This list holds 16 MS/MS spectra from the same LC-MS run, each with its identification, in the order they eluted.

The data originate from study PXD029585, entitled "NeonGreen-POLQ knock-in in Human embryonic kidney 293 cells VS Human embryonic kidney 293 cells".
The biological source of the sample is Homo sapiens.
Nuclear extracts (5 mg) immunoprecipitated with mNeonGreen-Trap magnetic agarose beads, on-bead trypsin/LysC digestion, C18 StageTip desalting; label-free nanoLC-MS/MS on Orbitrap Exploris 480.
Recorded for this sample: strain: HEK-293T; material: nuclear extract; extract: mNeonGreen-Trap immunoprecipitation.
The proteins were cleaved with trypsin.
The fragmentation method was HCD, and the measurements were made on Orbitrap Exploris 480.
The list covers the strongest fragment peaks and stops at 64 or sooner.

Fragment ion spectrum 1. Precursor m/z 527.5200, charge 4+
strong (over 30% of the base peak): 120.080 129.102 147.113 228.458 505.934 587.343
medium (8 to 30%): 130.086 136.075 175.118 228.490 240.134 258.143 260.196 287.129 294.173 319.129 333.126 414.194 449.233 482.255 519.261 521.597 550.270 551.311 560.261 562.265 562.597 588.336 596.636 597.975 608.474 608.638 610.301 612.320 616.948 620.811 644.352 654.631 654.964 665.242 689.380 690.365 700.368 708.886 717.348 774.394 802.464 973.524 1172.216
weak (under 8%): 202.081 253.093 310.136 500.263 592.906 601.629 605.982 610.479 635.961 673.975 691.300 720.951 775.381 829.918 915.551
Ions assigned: y_1-H2O = 129.10 | y_1 = 147.11 | y_5 = 587.34 | y_1-NH3 = 130.09 | b_5 = 560.26 | y_9²⁺ = 551.31 | y_11²⁺ = 644.35 | y_5²⁺ = 294.17 | y_2 = 260.20 | y_13²⁺ = 774.39 | y_12²⁺ = 708.89 | y_8 = 973.52 | b_2-H2O = 240.13 | b_4-H2O = 414.19 | y_12-NH3²⁺ = 700.37 | b_2 = 258.14 | b_6 = 691.30 | y_14-NH3²⁺ = 829.92
Match: KESSQMESVKEEKPTEIK
Assignment confidence: 99%
Elemental formula: C88H151N23O34S; Precursor mass error: -0.3 ppm; Share of listed intensity explained: 42%; Protein's organism: Homo sapiens; Order taken from the database: K1-E2, S3-Q5, S8-V9, E11-K13, P14-E16

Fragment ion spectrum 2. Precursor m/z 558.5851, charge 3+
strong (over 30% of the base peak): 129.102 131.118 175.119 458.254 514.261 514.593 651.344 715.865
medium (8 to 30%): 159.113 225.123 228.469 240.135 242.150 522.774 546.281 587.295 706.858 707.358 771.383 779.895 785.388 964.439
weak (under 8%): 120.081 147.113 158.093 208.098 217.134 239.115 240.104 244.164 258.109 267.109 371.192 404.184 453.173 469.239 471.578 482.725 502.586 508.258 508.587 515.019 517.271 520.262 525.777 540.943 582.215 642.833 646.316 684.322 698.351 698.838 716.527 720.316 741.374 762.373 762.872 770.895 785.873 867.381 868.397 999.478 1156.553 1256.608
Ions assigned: y_1-H2O = 129.10 | b_7 = 964.44 | b_5 = 720.32 | b_6 = 867.38 | b_7²⁺ = 482.73 | y_1 = 147.11 | y_8²⁺ = 404.18 | immonium F = 120.08 | y_12-NH3²⁺ = 684.32
Match: WCHHRFPCCRGSGK
Assignment confidence: 90%
Elemental formula: C71H104N26O16S3; Precursor mass error: +2.9 ppm; Share of listed intensity explained: 10%; Order taken from the database: W1-R5, C8-G13

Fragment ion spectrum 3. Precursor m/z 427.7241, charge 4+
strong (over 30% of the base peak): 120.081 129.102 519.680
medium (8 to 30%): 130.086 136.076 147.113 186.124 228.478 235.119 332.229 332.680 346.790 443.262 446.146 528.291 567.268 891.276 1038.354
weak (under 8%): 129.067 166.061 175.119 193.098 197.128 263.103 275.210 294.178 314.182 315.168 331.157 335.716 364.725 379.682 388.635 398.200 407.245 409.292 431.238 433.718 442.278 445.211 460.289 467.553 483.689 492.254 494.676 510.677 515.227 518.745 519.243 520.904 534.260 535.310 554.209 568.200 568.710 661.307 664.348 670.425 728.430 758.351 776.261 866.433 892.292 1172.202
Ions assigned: immonium F = 120.08 | y_1-H2O = 129.10 | y_1 = 147.11 | y_1-NH3 = 130.09 | y_4 = 528.29 | b_5²⁺ = 332.68 | b_5 = 664.35 | b_7²⁺ = 433.72 | b_6²⁺ = 398.20 | y_3 = 431.24 | y_2 = 294.18 | b_7 = 866.43 | b_3 = 407.25 | b_4 = 535.31 | b_9²⁺ = 534.26 | internal NSL = 315.17
Match: RHLQEMANSLPHFK
Assignment confidence: 99%
Elemental formula: C75H118N24O20S; Precursor mass error: -0.1 ppm; Share of listed intensity explained: 45%; Protein's organism: Homo sapiens; Order taken from the database: R1-L3, N8-S9

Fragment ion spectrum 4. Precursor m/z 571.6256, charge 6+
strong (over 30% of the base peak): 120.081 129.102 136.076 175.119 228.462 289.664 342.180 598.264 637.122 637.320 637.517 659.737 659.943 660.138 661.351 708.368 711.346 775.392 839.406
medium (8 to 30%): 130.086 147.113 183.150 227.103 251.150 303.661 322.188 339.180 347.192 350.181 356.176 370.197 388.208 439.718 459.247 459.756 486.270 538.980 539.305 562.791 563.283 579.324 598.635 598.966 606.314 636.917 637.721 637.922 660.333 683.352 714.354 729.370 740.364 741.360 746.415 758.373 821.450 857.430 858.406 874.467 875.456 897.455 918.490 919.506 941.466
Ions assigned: immonium F = 120.08 | y_5 = 708.37 | y_1 = 175.12 | y_16²⁺ = 897.46 | b_3 = 388.21 | y_4 = 579.32 | b_2 = 251.15 | y_16³⁺ iso1 = 598.97 | b_4 = 459.25 | b_3-H2O = 370.20 | y_6 = 821.45 | y_7²⁺ = 459.76 | b_8²⁺ = 439.72 | b_5 = 606.31 | b_6²⁺ = 339.18 | b_5²⁺ = 303.66 | y_16³⁺ = 598.64 | internal LHA = 322.19
Match: HLHAFANSLKPEQASPSAHSHATSPLEEFKR
Assignment confidence: 90%
Elemental formula: C151H230N46O46; Precursor mass error: +0.8 ppm; Share of listed intensity explained: 26%; Protein's organism: Homo sapiens; Order taken from the database: H1-L2, N7-S8, L9-S15, P16-S24, E28-K30

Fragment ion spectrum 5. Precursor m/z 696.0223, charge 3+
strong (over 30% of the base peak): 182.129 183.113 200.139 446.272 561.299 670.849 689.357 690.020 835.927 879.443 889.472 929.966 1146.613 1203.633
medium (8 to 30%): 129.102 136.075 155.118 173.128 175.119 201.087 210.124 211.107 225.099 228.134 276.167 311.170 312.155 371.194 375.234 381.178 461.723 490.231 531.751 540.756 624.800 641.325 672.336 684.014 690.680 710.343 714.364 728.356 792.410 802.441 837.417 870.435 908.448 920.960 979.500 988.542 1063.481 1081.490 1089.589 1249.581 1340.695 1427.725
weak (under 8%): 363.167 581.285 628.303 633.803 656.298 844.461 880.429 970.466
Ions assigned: a_2 = 200.14 | y_19²⁺ = 929.97 | y_12 = 1203.63 | y_8 = 889.47 | y_6 = 689.36 | y_4 = 446.27 | p-H2O³⁺ = 690.02 | y_5 = 561.30 | y_18²⁺ = 879.44 | y_13²⁺ = 670.85 | y_17²⁺ = 835.93 | y_11 = 1146.61 | y_7 = 802.44 | y_14²⁺ = 714.36 | b_2-H2O = 210.12 | b_2 = 228.13 | y_9 = 988.54 | b_3-NH3 = 312.16 | y_16²⁺ = 792.41 | y_1 = 175.12 | y_19-H2O²⁺ = 920.96 | y_14 = 1427.73 | y_13 = 1340.70 | b_8-H2O = 728.36 | b_12-NH3 = 1081.49 | y_10 = 1089.59 | b_12-H2O²⁺ = 540.76 | y_2 = 276.17 | y_6-NH3 = 672.34 | internal SH = 225.10 | b_11-H2O²⁺ = 490.23 | y_20²⁺ = 979.50 | b_2-NH3 = 211.11 | b_10-H2O²⁺ = 461.72 | y_18-H2O²⁺ = 870.44 | b_3-H2O = 311.17 | y_3 = 375.23 | b_7-H2O = 641.33 | b_14-H2O²⁺ = 633.80
Match: QVTSSGVSHGGTVSLQDAVTR
Assignment confidence: 99%
Elemental formula: C85H144N28O33; Precursor mass error: +0.0 ppm; Share of listed intensity explained: 76%; Protein's organism: Homo sapiens; Order taken from the database: G6-V7

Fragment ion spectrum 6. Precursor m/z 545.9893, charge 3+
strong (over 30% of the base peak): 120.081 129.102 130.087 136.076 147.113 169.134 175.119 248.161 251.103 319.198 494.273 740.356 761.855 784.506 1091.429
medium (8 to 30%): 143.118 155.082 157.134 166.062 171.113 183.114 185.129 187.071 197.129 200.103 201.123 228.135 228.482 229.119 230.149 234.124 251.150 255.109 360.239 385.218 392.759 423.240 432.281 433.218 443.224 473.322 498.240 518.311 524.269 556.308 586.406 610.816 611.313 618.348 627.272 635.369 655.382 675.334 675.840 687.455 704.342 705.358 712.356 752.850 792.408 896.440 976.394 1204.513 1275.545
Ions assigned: y_7 = 784.51 | y_1 = 175.12 | a_2 = 143.12 | y_4 = 473.32 | b_2 = 171.11 | y_7²⁺ = 392.76 | y_3 = 360.24 | y_6 = 687.46 | y_5 = 586.41 | y_12²⁺ = 635.37
Match: VAPVINNGSPTILGKR
Assignment confidence: 90%
Elemental formula: C72H126N22O21; Precursor mass error: -0.4 ppm; Share of listed intensity explained: 13%; Protein's organism: Homo sapiens; Order taken from the database: V1-A2, P3-V4, I5-S9, G14-K15

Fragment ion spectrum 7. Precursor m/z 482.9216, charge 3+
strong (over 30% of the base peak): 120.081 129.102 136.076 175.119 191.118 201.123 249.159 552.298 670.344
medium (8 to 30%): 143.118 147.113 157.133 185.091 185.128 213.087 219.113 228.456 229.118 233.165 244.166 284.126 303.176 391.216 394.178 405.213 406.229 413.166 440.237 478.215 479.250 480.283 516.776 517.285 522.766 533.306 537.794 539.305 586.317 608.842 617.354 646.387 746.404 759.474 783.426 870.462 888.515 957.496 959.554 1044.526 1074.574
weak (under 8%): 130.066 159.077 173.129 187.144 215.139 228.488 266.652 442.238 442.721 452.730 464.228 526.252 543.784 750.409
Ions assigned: immonium F = 120.08 | a_2 = 191.12 | y_1 = 175.12 | y_5 = 670.34 | y_4 = 539.31 | b_2 = 219.11 | y_3 = 440.24 | y_7 = 870.46 | y_9 = 1044.53 | y_6 = 783.43 | y_8 = 957.50 | y_2 = 303.18 | y_8²⁺ = 479.25 | y_9²⁺ = 522.77
Match: AFIASSSLMVHQR
Assignment confidence: 99%
Elemental formula: C63H103N19O18S; Precursor mass error: -1.3 ppm; Share of listed intensity explained: 35%; Protein's organism: Homo sapiens; Order taken from the database: A1-F2, I3-A4

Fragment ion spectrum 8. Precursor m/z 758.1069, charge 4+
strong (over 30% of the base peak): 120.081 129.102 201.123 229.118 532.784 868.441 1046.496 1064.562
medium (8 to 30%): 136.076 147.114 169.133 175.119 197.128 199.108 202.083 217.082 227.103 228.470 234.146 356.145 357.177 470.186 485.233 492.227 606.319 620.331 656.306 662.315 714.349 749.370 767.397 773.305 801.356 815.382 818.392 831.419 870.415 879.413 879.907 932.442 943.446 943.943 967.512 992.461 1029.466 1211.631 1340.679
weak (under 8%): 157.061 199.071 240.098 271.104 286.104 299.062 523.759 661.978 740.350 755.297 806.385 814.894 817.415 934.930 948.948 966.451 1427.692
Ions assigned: y_9 = 1064.56 | immonium F = 120.08 | y_9²⁺ = 532.78 | a_2 = 201.12 | y_7 = 868.44 | b_9 = 1046.50 | y_1-H2O = 129.10 | b_2 = 229.12 | y_10 = 1211.63 | internal PE = 227.10 | y_2 = 234.15 | y_10²⁺ = 606.32 | y_17²⁺ = 992.46 | y_6 = 767.40 | y_8 = 967.51 | b_8 = 932.44 | y_15²⁺ iso1 = 879.91 | b_9-NH3 = 1029.47 | internal PEE = 356.15 | internal PE-CO = 199.11 | y_4 = 492.23 | y_11-NH3²⁺ = 662.32 | y_5 = 620.33 | internal PV-CO = 169.13 | y_1 = 147.11 | y_12²⁺ = 714.35 | y_16²⁺ = 943.94 | y_15²⁺ = 879.41 | y_15-H2O²⁺ = 870.42 | internal NS = 202.08 | internal NPEE = 470.19 | internal SE = 217.08 | y_6-H2O = 749.37 | y_11 = 1340.68 | b_4 = 485.23 | b_3 = 357.18 | internal PV = 197.13 | b_7 = 817.42 | internal SE-H2O = 199.07 | y_14-NH3²⁺ = 806.39 | y_16-H2O²⁺ = 934.93 | b_9²⁺ = 523.76 | y_14²⁺ = 814.89 | y_12 = 1427.69 | y_17³⁺ = 661.98
Match: VEQQKGFDNPEENSSEFPVTFKEESK
Assignment confidence: 99%
Elemental formula: C132H197N33O49; Precursor mass error: +1.6 ppm; Share of listed intensity explained: 82%; Protein's organism: Homo sapiens; Order taken from the database: V1-E2, K5-F7, N13-S14

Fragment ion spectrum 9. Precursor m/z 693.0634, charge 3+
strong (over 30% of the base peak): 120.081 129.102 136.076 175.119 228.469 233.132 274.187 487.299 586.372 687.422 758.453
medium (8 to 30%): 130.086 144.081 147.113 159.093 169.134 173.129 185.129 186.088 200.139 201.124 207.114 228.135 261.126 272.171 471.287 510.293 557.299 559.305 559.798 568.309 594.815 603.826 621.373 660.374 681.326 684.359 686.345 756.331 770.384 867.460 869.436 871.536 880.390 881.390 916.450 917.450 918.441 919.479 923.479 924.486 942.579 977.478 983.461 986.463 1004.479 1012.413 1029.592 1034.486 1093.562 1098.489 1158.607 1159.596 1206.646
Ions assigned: y_8 = 758.45 | y_1 = 175.12 | y_7 = 687.42 | y_5 = 487.30 | y_6 = 586.37 | y_9 = 871.54 | b_11²⁺ = 603.83 | b_11 = 1206.65 | y_11 = 1029.59 | internal TV-CO = 173.13 | b_10²⁺ = 568.31 | b_10-H2O²⁺ = 559.31 | internal VGA = 228.14 | y_10 = 942.58 | b_11-H2O²⁺ = 594.82 | b_12²⁺ = 660.37 | b_10-NH3²⁺ = 559.80 | internal TV = 201.12 | internal AI = 185.13 | b_5 = 621.37 | internal GQ = 186.09
Match: LKEHIIGQESAIATVGAAIR
Assignment confidence: 90%
Elemental formula: C91H157N27O28; Precursor mass error: -0.4 ppm; Share of listed intensity explained: 45%; Protein's organism: Homo sapiens; Order taken from the database: L1-I5, I6-E9, G16-I19

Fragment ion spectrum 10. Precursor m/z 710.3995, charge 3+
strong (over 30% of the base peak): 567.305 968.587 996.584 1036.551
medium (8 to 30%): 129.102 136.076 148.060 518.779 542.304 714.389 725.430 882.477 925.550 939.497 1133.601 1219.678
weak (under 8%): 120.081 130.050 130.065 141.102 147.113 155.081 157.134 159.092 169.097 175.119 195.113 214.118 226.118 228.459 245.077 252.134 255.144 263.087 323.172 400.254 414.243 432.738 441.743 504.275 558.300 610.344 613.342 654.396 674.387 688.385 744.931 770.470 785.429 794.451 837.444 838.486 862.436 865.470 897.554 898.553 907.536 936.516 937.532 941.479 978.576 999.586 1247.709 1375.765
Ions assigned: y_13²⁺ = 567.31 | b_10 = 996.58 | a_10 = 968.59 | y_12 = 1036.55 | y_13 = 1133.60 | y_12²⁺ = 518.78 | y_11 = 939.50 | y_10 = 882.48 | b_9 = 925.55 | y_6 = 542.30 | b_7 = 725.43 | y_8 = 714.39 | y_7 = 613.34 | b_9-H2O = 907.54 | internal PPG = 252.13 | b_17²⁺ = 794.45 | y_10²⁺ = 441.74 | y_1 = 175.12 | internal AP = 169.10 | internal PG = 155.08 | internal AAA = 214.12 | b_6 = 654.40 | b_10-H2O = 978.58 | y_2-NH3 = 255.14 | y_9 = 785.43 | internal AP-CO = 141.10 | b_13 = 1247.71 | internal APPG = 323.17 | a_9 = 897.55 | internal GPA = 226.12 | y_4 = 414.24 | y_13-H2O²⁺ = 558.30 | internal PP = 195.11 | y_10-H2O²⁺ = 432.74
Match: LDRGVLALSAPPGPATAGAAAPR
Assignment confidence: 99%
Elemental formula: C93H157N29O28; Precursor mass error: +0.6 ppm; Share of listed intensity explained: 74%; Protein's organism: Homo sapiens; Order taken from the database: L1-L6, L8-S9, G18-A19, A20-P22

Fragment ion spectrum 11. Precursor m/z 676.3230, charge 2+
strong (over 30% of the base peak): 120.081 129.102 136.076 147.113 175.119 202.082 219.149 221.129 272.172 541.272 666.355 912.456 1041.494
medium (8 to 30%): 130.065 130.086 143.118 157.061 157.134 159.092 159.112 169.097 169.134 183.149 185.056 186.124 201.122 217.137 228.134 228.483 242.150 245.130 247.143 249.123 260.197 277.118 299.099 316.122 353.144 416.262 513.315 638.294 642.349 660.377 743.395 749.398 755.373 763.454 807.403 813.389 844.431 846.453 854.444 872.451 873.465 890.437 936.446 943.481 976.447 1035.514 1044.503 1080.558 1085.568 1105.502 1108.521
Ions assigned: immonium F = 120.08 | immonium Y = 136.08 | y_1 = 175.12 | a_2 = 219.15 | y_8-CH4SO = 1041.49 | y_7-CH4SO = 912.46 | y_5 = 666.36 | b_2 = 247.14 | y_8 = 1105.50 | y_7 = 976.45 | y_6 = 813.39 | y_3 = 416.26
Match: VFEYM[Oxidation]SYLQR
Assignment confidence: 90%
Elemental formula: C62H90N14O18S; Precursor mass error: +2.7 ppm; Share of listed intensity explained: 29%; Protein's organism: Homo sapiens; Order taken from the database: V1-F2, S6-Y7, L8-Q9
Probably mixed in: SNNVEM[Oxidation]DWVLK (2+), giving y_1 = 147.11 | b_2 = 202.08 | y_2 = 260.20 | b_3 = 316.12 | y_6 = 807.40 | y_7 = 936.45 | y_8 = 1035.51

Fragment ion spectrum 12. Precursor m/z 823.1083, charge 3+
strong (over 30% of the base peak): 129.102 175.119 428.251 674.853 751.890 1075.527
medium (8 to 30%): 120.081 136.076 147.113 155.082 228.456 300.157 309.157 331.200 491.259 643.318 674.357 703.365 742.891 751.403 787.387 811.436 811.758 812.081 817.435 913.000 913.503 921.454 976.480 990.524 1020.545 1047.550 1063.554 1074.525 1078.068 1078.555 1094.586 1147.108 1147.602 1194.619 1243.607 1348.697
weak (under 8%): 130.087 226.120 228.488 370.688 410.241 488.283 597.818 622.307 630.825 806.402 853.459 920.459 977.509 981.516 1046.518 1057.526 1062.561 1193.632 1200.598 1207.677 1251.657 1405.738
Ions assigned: y_1 = 175.12 | a_2 = 129.10 | y_10-NH3 = 1243.61 | y_20-NH3²⁺ = 1147.60 | p-NH3³⁺ = 817.44 | b_10²⁺ = 491.26 | y_15²⁺ iso1 = 913.50 | immonium F = 120.08 | y_19²⁺ = 1078.07 | b_21²⁺ = 1147.11 | y_18²⁺ = 1020.55 | b_7 = 643.32 | y_15²⁺ = 913.00 | b_11 = 1094.59 | b_18²⁺ = 990.52 | y_5-H2O²⁺ = 300.16 | internal GAP = 226.12 | b_9 = 853.46 | b_10 = 981.52 | b_8²⁺ = 370.69 | b_12 = 1207.68 | y_10-NH3²⁺ = 622.31 | y_10²⁺ = 630.83 | y_4 = 488.28 | internal APIQ = 410.24
Match: GVRDSGAPIQLIPFNREELAER
Assignment confidence: 90%
Elemental formula: C107H175N33O34; Precursor mass error: +2.1 ppm; Share of listed intensity explained: 34%; Protein's organism: Homo sapiens; Order taken from the database: G1-R3, S5-A7, P13-E18, L19-E21

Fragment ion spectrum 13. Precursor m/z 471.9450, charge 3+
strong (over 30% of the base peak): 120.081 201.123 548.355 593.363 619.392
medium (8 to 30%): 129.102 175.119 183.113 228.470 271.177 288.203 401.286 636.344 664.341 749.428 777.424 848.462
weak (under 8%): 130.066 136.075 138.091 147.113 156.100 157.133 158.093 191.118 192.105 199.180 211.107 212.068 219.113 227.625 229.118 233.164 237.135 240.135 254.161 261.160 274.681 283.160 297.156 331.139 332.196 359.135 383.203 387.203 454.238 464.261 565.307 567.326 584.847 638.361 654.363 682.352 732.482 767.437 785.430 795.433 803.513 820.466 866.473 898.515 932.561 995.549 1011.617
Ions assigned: y_10²⁺ = 593.36 | a_2 = 201.12 | immonium F = 120.08 | y_5 = 619.39 | y_4 = 548.36 | y_3 = 401.29 | y_1 = 175.12 | b_6-H2O = 664.34 | y_2 = 288.20 | b_7-H2O = 777.42 | b_8-H2O = 848.46 | y_2-NH3 = 271.18 | b_6 = 682.35 | internal FI-CO = 233.16 | y_8 = 932.56 | y_10-NH3²⁺ = 584.85 | internal AF-CO = 191.12 | b_2 = 229.12 | y_6 = 732.48 | b_2-H2O = 211.11 | b_5-H2O²⁺ = 297.16 | internal PREA = 454.24 | internal PREALA = 638.36 | b_7 = 795.43 | internal FI = 261.16 | internal PREAL = 567.33 | b_4-H2O = 464.26 | a_7 = 767.44 | internal AF = 219.11 | b_8 = 866.47 | internal PR = 254.16 | internal PRE = 383.20 | internal LAF = 332.20 | y_1-NH3 = 158.09 | y_4²⁺ = 274.68 | y_7 = 803.51
Match: EVPREALAFIIR
Assignment confidence: 99%
Elemental formula: C65H108N18O17; Precursor mass error: -0.6 ppm; Share of listed intensity explained: 78%; Protein's organism: Homo sapiens; Order taken from the database: E1-V2, P3-R4

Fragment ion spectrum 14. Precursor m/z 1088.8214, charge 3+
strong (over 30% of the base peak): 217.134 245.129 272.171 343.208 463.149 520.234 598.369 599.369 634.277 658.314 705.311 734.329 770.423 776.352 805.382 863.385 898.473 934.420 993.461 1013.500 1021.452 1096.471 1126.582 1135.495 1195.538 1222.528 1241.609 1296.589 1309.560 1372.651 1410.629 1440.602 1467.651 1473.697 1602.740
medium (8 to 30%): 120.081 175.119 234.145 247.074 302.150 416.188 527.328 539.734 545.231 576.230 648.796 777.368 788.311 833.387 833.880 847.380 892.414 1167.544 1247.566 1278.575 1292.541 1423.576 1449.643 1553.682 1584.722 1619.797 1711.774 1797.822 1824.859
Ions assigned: y_15 = 1440.60 | y_14 = 1309.56 | b_11 = 1195.54 | b_14 = 1467.65 | y_9 = 863.39 | b_7 = 805.38 | b_13 = 1410.63 | y_7 = 705.31 | b_14²⁺ = 734.33 | y_6 = 634.28 | b_12 = 1296.59 | y_13 = 1222.53 | y_10 = 934.42 | internal PF-CO = 217.13 | y_8 = 776.35 | y_11 = 1021.45 | y_5 = 520.23 | b_10 = 1096.47 | b_6 = 658.31 | y_12 = 1135.50 | b_9 = 993.46 | internal PF = 245.13 | b_8 = 892.41 | b_4 = 416.19 | a_11 = 1167.54 | y_15-NH3 = 1423.58 | y_2 = 234.15 | immonium F = 120.08 | y_14-NH3 = 1292.54 | b_10-H2O²⁺ = 539.73 | b_16 = 1711.77 | internal GPF = 302.15 | y_16 = 1553.68 | b_16-H2O²⁺ = 847.38 | b_5 = 545.23 | b_17 = 1824.86 | b_14-H2O = 1449.64 | b_12-H2O = 1278.58 | b_12²⁺ = 648.80
Match: RGSDELFSTCVTNGPFIMSSNSASAANGNDSK
Assignment confidence: 99%
Elemental formula: C133H210N40O52S2; Precursor mass error: -1.1 ppm; Share of listed intensity explained: 64%; Protein's organism: Homo sapiens; Order taken from the database: R1-D4, P15-F16, G28-D30, S31-K32
Probably mixed in: MDTDLETMDLDQGGEALAPR (2+), giving y_1 = 175.12 | b_2 = 247.07 | y_2 = 272.17 | y_3 = 343.21 | b_4 = 463.15 | y_5 = 527.33 | b_5 = 576.23 | y_9 = 898.47 | y_10 = 1013.50 | y_11 = 1126.58 | y_12 = 1241.61 | y_13 = 1372.65 | y_14 = 1473.70 | y_15 = 1602.74

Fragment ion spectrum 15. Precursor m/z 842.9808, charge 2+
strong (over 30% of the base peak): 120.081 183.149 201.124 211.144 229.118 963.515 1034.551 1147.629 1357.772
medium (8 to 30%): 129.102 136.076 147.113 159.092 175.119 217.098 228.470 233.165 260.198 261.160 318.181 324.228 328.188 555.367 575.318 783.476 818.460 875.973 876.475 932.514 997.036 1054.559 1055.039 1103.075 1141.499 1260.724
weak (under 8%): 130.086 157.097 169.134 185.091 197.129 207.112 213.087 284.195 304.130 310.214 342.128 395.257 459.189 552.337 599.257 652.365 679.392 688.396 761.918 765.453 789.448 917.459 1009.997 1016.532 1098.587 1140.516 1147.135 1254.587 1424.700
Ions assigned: b_2 = 229.12 | internal PL = 211.14 | y_9 = 1034.55 | internal PL-CO = 183.15 | y_10 = 1147.63 | y_12 = 1357.77 | a_2 = 201.12 | y_8 = 963.52 | y_7 = 876.48 | internal PLI = 324.23 | y_4 = 575.32 | y_1-H2O = 129.10 | y_11 = 1260.72 | y_1 = 147.11 | b_3 = 328.19 | immonium W = 159.09 | y_2 = 260.20 | y_12²⁺ = 679.39 | internal VP = 197.13 | y_1-NH3 = 130.09 | internal VP-CO = 169.13 | y_6 = 789.45 | internal VPL = 310.21 | y_5 = 688.40 | y_9-H2O = 1016.53
Match: VEVPLIASSTIWEIK
Assignment confidence: 99%
Elemental formula: C79H129N17O23; Precursor mass error: +1.4 ppm; Share of listed intensity explained: 59%; Protein's organism: Homo sapiens; Order taken from the database: V1-E2, W12-E13

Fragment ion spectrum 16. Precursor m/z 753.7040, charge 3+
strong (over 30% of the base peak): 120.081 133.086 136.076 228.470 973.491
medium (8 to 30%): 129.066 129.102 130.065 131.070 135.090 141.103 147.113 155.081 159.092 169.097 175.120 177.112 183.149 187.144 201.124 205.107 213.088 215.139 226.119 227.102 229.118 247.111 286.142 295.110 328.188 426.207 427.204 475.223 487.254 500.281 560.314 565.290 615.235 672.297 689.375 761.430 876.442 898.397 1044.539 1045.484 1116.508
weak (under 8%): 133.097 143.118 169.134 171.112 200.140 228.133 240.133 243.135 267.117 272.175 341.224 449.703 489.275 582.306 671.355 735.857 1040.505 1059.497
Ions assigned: immonium F = 120.08 | y_8 = 973.49 | y_1-H2O = 129.10 | y_8²⁺ = 487.25 | internal DIV = 328.19 | b_7 = 898.40 | immonium W = 159.09 | y_1 = 147.11 | y_9 = 1044.54 | y_7 = 876.44 | y_6 = 761.43 | b_9 = 1116.51 | b_5 = 672.30 | a_2 = 272.18
Match: WLEENPEFAVAPDWTDIVK
Assignment confidence: 90%
Elemental formula: C106H151N23O32; Precursor mass error: +0.3 ppm; Share of listed intensity explained: 33%; Protein's organism: Homo sapiens; Order taken from the database: W1-N5, P6-E7, F8-A9, W14-V18